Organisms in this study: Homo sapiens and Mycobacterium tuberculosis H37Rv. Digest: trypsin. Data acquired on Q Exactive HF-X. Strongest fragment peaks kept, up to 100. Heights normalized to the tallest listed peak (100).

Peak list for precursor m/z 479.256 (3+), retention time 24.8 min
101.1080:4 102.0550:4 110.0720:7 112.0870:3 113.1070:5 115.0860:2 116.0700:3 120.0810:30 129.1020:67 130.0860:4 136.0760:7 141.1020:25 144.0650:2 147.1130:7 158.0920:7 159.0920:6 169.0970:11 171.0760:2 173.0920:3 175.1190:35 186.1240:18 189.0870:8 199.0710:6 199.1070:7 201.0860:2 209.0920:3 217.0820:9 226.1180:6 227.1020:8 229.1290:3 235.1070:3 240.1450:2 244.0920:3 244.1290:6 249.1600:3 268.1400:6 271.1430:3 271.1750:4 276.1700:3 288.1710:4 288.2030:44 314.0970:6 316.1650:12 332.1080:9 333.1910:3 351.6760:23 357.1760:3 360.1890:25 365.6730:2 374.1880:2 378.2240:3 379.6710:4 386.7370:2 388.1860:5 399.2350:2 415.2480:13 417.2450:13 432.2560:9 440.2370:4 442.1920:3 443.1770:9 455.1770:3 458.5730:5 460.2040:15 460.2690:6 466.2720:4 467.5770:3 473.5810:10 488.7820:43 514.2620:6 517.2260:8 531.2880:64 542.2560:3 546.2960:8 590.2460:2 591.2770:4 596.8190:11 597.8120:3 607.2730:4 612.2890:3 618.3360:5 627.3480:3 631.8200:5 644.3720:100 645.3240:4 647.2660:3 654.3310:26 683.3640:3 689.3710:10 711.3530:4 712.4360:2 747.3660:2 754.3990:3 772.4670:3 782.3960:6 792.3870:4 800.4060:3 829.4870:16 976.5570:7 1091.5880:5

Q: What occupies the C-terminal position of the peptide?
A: R (arginine).

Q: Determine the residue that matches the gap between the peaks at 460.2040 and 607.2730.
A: Gap of 147.0690 observed, consistent with residue mass 147.0684 for phenylalanine (F).

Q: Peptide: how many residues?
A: Peptide length = 11 residues.

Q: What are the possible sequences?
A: KDTDFK(+57.02)LNELR
Confidence in the match: 0.90
Could also be: none found

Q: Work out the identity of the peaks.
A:
* 101.1080 = a1
* 102.0550 = imm. E
* 112.0870 = imm. R-NH3
* 120.0810 = imm. F
* 158.0920 = y1-NH3
* 173.0920 = b3(2+)
* 175.1190 = y1
* 189.0870 = int(DT-CO)
* 199.0710 = int(DT-H2O)
* 217.0820 = int(DT)
* 226.1180 = b2-H2O
* 227.1020 = b2-NH3
* 244.0920 = int(NE)
* 244.1290 = b2
* 271.1750 = y2-NH3
* 288.2030 = y2
* 314.0970 = int(DTD-H2O)
* 332.1080 = int(DTD)
* 333.1910 = int(FK(+57.02))
* 357.1760 = int(LNE)
* 388.1860 = b6-NH3(2+)
* 399.2350 = y3-H2O
* 415.2480 = y6(2+)
* 417.2450 = y3
* 442.1920 = b4-H2O
* 443.1770 = b4-NH3
* 460.2040 = b4
* 473.5810 = precursor-NH3(3+)
* 488.7820 = y7(2+)
* 514.2620 = y4-NH3
* 531.2880 = y4
* 546.2960 = y8(2+)
* 590.2460 = b5-NH3
* 596.8190 = y9(2+)
* 607.2730 = b5
* 627.3480 = y5-NH3
* 644.3720 = y5
* 645.3240 = y10-H2O(2+)
* 654.3310 = y10(2+)
* 792.3870 = b6
* 829.4870 = y6
* 976.5570 = y7
* 1091.5880 = y8

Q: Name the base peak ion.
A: Ion: y5. m/z: 644.3720. Corresponds to the last 5 residues (LNELR), charge 1+.

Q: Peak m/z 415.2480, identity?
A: Peak at m/z 415.2480, assigned y6(2+): the last 6 residues (KLNELR), charge 2+.

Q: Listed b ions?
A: b2, b3, b4, b5 and b6.